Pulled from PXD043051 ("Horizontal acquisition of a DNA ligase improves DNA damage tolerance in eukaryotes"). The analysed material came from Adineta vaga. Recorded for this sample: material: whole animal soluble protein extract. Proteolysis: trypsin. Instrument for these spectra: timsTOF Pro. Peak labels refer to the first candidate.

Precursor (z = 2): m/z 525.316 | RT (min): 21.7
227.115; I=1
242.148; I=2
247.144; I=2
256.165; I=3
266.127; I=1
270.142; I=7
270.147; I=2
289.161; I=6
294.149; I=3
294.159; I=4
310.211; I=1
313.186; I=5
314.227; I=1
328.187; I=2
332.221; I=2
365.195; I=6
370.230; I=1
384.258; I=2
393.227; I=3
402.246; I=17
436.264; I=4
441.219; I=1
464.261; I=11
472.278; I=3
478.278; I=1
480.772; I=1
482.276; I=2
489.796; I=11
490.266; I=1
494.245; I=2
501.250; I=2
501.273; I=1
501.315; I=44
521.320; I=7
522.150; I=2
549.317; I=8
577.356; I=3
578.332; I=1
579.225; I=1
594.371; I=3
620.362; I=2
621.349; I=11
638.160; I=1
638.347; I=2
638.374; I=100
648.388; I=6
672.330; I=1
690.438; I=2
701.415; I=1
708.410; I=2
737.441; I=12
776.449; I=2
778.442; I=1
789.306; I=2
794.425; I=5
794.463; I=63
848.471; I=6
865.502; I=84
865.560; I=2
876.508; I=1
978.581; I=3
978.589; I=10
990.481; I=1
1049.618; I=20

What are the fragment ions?
* 242.148 = int LAG
* 256.165 = b3
* 289.161 = y2
* 294.159 = int GVH
* 313.186 = b4
* 365.195 = int AGVH
* 393.227 = int GVHV
* 402.246 = y3
* 464.261 = int HVIN
* 489.796 = y9²⁺
* 501.315 = y4
* 521.320 = a6
* 549.317 = b6
* 621.349 = y5-NH3
* 638.374 = y5
* 648.388 = b7
* 737.441 = y6
* 794.463 = y7
* 848.471 = y8-NH3
* 865.502 = y8
* 978.581 = y9
* 1049.618 = precursor

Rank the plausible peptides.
{"ALAGVHVINR": "high, 99%"}

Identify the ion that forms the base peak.
m/z 638.374 is labelled y5, which refers to the last 5 residues (HVINR), charge 1+.

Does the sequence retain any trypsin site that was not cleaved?
Zero missed sites.